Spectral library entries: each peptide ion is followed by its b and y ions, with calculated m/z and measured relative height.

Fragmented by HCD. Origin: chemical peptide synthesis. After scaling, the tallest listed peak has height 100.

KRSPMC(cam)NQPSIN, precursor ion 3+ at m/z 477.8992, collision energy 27
133.06   100 "y1"
246.14   12 "y2"
430.23   3 "y4"
437.70   3 "b7(2+)"
501.73   45 "b8(2+)"
550.26   7 "b9(2+)"
558.29   3 "y5"
593.78   65 "b10(2+)"
650.32   68 "b11(2+)"
1002.46   5 "b8"

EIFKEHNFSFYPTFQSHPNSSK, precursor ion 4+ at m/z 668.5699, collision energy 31
147.11   14 "y1"
234.14   4 "y2"
243.13   13 "b2"
266.64   3 "y5(2+)"
321.18   5 "y3"
378.69   2 "y7(2+)"
410.54   12 "y11(3+)"
435.22   3 "y4"
449.72   16 "b7(2+)"
464.89   3 "y12(3+)"
516.25   8 "y9(2+)"
523.26   4 "b8(2+)"
532.27   45 "y5"
566.77   16 "y10(2+)"
566.77   16 "b9(2+)"
615.30   100 "y11(2+)"
639.31   6 "b15(3+)"
640.31   6 "b10(2+)"
696.83   28 "y12(2+)"
756.36   20 "y7"
761.36   7 "y19(3+)"
770.36   11 "y13(2+)"
770.37   11 "b12(2+)"
784.40   9 "b6"
810.38   12 "y20(3+)"
813.88   13 "y14(2+)"
884.42   11 "y8"
887.42   5 "y15(2+)"
1031.49   12 "y9"
1229.59   19 "y11"

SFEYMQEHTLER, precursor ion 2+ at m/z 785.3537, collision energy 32
175.12   33 "y1"
235.11   85 "b2"
364.15   79 "b3"
417.25   10 "y3"
518.29   33 "y4"
522.25   25 "y8(2+)"
527.21   10 "b4"
603.78   39 "y9(2+)"
655.35   57 "y5"
668.30   10 "y10(2+)"
784.39   59 "y6"
912.45   89 "y7"
1043.49   100 "y8"
1206.56   74 "y9"
1335.60   28 "y10"

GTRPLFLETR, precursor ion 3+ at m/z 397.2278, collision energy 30
158.09   11 "b3(2+)"
159.08   1 "b2"
175.12   26 "y1"
259.65   5 "y4(2+)"
263.16   1 "b5(2+)"
276.17   80 "y2"
315.18   24 "b3"
333.18   2 "y5(2+)"
336.70   4 "b6(2+)"
393.24   2 "b7(2+)"
405.21   100 "y3"
412.23   6 "b4"
438.25   1 "y7(2+)"
516.30   7 "y8(2+)"
518.29   89 "y4"
525.31   92 "b5"
665.36   20 "y5"
672.38   78 "b6"

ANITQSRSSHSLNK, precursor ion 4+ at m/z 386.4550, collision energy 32
147.11   43 "y1"
186.09   77 "b2"
231.14   1 "y4(2+)"
261.16   90 "y2"
299.17   2 "b3"
299.67   10 "y5(2+)"
339.18   3 "y9(3+)"
374.24   21 "y3"
381.87   9 "y10(3+)"
390.53   1 "b11(3+)"
415.55   30 "y11(3+)"
461.27   51 "y4"
464.75   3 "y8(2+)"
466.24   6 "b13(3+)"
473.24   4 "b9(2+)"
508.27   48 "y9(2+)"
572.30   58 "y10(2+)"
598.33   8 "y5"
615.31   5 "b6"
622.82   100 "y11(2+)"
679.36   3 "y12(2+)"
685.36   5 "y6"
772.39   5 "y7"
1015.53   5 "y9"